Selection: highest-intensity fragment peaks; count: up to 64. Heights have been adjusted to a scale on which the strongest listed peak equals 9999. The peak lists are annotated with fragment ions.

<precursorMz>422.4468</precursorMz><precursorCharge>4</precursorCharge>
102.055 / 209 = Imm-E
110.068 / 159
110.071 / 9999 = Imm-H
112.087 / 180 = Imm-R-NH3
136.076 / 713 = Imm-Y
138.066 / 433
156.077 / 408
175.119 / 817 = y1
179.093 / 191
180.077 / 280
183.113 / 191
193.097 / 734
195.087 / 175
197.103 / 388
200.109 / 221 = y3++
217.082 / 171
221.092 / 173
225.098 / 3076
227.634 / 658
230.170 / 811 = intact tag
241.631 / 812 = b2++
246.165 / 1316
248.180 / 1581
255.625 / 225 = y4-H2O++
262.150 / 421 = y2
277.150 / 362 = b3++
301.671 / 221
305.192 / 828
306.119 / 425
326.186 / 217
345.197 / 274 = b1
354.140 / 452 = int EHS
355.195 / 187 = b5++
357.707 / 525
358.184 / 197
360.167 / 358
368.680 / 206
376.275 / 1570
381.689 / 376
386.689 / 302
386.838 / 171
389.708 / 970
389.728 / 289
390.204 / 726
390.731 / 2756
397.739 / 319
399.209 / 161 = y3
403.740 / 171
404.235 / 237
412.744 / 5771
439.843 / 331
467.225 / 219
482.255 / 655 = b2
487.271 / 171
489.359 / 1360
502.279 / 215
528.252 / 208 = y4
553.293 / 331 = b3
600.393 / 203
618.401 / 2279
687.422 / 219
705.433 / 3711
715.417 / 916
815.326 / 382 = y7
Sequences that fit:
- [+229.1629]-DHAVGYGDDEHSR, probability 99%
Mods: a TMT 6/10/11-plex tag on the N-terminus
Molecular formula: C67[13C]4H104N21[15N]O26
Matched intensity: 32%
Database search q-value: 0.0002
Source protein: Threonine aldolase (DQK91_20705, A0A6P1ZE43)
Organism: Oceanidesulfovibrio marinus
Neutral mass: 1685.758 Da
Order not fixed by the main ion series: V4-G5, G7-D9

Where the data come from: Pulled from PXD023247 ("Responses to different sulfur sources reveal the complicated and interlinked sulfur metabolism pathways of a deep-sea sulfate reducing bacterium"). The sample was taken from Oceanidesulfovibrio marinus. Sample details: run type: fraction series; strain: CS1; material: cells. Proteolysis was carried out with trypsin. These are HCD spectra acquired on Q Exactive Plus.